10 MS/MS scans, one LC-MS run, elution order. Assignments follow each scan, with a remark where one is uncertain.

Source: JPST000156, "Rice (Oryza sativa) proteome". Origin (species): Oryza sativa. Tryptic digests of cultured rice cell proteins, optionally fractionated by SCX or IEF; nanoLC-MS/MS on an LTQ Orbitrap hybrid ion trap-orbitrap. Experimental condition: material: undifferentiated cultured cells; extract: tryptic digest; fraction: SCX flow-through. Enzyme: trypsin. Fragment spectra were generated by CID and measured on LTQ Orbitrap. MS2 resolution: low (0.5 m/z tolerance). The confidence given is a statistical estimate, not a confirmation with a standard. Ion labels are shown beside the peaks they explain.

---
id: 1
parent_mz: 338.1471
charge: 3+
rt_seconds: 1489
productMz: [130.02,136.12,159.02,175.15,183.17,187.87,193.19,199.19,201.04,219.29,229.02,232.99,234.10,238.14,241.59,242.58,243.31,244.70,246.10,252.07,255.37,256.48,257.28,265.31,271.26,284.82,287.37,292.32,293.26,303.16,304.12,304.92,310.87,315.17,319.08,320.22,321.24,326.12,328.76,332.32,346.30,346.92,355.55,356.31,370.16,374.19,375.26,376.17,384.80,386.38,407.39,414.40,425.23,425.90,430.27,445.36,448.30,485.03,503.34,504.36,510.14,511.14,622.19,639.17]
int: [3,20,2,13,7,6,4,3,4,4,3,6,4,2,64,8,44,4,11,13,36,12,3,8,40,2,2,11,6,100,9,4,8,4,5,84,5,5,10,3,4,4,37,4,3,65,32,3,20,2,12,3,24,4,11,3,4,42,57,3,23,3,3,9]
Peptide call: no peptide assigned

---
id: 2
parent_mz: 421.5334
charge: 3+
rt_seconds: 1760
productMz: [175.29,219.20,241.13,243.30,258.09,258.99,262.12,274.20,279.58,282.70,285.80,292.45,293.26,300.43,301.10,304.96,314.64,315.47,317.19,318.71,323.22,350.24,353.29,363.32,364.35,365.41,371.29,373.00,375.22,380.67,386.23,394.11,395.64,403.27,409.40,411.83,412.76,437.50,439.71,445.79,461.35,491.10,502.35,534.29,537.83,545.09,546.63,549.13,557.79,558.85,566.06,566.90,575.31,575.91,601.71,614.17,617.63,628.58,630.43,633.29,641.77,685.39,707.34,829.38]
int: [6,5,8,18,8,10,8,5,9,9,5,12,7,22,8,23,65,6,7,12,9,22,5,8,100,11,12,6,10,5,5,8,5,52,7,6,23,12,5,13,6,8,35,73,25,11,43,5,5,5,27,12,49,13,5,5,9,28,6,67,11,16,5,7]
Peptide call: unassigned

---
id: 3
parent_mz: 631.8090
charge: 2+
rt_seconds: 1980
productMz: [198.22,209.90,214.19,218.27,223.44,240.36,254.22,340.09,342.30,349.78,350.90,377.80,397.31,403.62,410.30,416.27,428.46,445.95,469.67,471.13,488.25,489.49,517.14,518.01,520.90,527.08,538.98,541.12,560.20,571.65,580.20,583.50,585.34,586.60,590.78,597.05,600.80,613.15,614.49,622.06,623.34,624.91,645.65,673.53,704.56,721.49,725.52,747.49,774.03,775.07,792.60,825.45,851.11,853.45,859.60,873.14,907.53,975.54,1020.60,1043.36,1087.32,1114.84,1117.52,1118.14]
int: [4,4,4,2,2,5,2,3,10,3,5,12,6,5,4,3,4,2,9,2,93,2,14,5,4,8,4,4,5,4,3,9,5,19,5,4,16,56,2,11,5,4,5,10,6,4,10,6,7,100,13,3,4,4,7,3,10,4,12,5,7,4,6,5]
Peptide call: unidentified

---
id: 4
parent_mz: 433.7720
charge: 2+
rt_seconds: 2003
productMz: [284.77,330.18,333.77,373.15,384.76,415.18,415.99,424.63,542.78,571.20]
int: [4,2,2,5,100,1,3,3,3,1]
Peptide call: not identified

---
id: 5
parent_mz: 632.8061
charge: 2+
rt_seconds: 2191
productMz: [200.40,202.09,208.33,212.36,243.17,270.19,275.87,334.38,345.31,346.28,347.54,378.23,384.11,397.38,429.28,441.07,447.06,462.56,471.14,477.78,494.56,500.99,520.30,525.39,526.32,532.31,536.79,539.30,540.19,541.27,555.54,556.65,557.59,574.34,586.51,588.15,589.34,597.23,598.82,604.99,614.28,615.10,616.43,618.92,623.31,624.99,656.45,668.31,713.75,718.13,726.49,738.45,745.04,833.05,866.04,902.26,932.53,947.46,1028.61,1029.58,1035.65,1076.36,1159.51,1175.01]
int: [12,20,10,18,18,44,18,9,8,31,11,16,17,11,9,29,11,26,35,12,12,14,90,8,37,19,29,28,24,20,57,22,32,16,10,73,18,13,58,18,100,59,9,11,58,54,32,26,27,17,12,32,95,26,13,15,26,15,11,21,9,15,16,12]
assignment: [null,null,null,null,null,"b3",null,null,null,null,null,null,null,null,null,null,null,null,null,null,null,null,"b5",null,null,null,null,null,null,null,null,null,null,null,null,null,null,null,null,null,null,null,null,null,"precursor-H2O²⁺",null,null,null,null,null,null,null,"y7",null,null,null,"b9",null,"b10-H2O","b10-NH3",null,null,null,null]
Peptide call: VLGSYPTDVNEA
Conf.: 0.55
Other contenders: none

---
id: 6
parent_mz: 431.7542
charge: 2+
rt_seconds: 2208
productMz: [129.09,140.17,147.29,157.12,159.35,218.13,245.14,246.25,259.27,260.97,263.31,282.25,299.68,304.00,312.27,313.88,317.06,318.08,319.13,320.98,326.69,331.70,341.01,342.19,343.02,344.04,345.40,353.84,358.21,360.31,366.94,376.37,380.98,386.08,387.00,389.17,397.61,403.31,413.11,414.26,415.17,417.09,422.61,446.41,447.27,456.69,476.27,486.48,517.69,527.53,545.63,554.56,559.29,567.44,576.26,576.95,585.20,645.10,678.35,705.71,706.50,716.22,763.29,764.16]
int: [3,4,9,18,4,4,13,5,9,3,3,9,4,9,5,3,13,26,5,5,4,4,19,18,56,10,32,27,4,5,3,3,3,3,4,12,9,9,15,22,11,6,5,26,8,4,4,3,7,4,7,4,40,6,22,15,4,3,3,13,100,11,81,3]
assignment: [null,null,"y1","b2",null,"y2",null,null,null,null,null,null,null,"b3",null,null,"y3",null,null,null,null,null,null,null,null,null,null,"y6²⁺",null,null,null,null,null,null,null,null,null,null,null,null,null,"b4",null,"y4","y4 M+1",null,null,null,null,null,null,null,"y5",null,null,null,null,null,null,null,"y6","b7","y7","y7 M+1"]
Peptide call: VGFLEVAK
Conf.: 0.95
Other contenders: none

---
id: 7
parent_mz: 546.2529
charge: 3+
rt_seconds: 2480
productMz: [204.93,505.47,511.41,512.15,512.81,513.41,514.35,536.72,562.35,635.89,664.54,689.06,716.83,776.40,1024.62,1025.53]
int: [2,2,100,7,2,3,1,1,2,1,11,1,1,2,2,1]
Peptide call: unassigned

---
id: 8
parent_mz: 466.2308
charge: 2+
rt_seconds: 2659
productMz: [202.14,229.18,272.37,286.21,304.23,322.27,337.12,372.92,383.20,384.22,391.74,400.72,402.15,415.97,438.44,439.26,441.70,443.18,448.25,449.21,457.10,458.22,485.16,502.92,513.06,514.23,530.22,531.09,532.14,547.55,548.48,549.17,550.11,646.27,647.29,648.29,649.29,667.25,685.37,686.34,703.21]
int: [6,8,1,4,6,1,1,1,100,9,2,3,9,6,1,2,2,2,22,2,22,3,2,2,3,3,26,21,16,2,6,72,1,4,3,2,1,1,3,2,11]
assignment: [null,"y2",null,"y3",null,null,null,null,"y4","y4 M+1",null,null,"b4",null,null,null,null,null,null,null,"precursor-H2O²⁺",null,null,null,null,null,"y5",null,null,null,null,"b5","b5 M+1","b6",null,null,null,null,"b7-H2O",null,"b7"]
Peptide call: ENGTFPGPL
Conf.: 0.90
Other contenders: none

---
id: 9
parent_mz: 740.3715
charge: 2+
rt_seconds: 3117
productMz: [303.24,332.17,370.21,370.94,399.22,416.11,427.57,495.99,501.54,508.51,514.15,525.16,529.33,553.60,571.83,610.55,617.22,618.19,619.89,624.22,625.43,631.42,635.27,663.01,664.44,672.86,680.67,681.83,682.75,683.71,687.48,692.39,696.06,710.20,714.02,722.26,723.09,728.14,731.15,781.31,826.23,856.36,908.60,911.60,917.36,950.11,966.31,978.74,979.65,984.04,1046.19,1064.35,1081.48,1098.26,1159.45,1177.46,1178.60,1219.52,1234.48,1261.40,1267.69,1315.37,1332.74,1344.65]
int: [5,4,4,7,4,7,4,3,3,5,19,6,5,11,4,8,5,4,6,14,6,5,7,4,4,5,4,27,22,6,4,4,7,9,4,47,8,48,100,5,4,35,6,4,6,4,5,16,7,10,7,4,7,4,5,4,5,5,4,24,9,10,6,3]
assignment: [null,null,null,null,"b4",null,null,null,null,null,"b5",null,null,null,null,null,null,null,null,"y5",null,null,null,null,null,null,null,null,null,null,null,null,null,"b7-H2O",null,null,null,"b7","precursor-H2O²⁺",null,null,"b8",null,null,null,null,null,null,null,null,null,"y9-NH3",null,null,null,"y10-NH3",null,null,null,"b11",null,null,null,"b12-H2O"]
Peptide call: GLDIDTIQQNYTV
Conf.: 0.90
Other contenders: none

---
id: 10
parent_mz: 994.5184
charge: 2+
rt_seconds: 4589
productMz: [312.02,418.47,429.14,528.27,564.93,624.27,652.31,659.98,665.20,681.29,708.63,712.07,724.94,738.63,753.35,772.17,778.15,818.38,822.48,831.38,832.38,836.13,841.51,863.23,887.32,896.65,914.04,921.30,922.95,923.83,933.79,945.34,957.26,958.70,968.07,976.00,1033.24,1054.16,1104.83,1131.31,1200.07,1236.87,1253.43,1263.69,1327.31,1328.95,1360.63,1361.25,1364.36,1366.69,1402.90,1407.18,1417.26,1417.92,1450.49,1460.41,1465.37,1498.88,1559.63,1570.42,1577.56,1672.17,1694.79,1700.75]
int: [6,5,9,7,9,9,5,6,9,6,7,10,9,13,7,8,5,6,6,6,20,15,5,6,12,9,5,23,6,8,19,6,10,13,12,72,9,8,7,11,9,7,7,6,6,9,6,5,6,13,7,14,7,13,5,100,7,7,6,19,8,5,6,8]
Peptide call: unassigned